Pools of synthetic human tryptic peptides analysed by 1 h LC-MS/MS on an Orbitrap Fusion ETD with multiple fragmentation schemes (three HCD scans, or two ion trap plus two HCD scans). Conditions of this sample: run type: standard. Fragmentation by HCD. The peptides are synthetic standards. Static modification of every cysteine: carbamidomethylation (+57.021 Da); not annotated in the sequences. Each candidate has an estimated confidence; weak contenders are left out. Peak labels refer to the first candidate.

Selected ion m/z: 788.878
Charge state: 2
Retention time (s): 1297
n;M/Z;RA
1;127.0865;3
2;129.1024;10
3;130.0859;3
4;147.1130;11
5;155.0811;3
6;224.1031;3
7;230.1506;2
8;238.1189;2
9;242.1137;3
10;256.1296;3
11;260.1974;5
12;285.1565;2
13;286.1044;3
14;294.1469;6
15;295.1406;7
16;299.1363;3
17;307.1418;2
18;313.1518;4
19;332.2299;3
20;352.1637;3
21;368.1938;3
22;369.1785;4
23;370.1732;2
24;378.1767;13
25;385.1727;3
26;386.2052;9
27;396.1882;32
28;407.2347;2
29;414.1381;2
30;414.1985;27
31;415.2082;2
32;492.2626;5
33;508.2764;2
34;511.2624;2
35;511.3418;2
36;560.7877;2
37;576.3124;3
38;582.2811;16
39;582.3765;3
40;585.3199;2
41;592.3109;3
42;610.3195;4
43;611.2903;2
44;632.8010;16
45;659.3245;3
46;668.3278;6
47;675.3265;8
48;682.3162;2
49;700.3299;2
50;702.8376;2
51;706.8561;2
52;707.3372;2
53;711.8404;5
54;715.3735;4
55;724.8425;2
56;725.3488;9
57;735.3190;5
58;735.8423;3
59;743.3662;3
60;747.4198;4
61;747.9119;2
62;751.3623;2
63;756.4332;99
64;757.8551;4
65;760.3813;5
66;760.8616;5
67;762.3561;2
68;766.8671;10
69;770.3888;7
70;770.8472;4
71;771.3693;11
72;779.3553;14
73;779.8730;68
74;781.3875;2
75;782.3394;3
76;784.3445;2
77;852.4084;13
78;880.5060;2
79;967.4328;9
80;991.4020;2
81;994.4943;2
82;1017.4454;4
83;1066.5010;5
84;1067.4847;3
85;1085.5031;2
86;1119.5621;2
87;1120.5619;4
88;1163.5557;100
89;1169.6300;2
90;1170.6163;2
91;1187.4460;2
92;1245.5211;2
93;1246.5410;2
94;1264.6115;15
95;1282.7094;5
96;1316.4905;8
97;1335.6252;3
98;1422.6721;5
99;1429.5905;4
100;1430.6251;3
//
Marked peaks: {"y1": 147.11, "y3": 332.23, "y4": 492.26, "y7": 852.41, "y8": 967.43, "y9": 1066.50, "y10": 1163.56, "y10²⁺": 582.28, "y11": 1264.61, "y11²⁺": 632.80, "y12": 1335.63, "y12²⁺": 668.33, "y13": 1422.67, "y13²⁺": 711.84, "b2": 155.08, "b3": 242.11, "b4": 313.15, "b5": 414.20, "b7": 610.32, "b8": 725.35, "b11": 1085.50, "b12": 1245.52, "b14": 1430.63, "y1-H2O": 129.10, "y1-NH3": 130.09, "y12-H2O²⁺": 659.32, "y13-H2O²⁺": 702.84, "y14-H2O²⁺": 751.36, "b3-H2O": 224.10, "b4-H2O": 295.14, "b5-H2O": 396.19, "b7-H2O": 592.31, "b8-H2O": 707.34, "b11-H2O": 1067.48, "a2": 127.09, "a4": 285.16, "a5": 386.21, "parent-H2O²⁺": 779.87, "internal PSA-H2O": 238.12, "internal PSA": 256.13}
Rank 1: GPSATPVDCSLCGKK
Match probability: 0.99
Competing matches: none in contention
Mods: only the fixed ones; Theoretical neutral mass: 1575.7385 Da; Backbone bonds with an ion: 10 of 14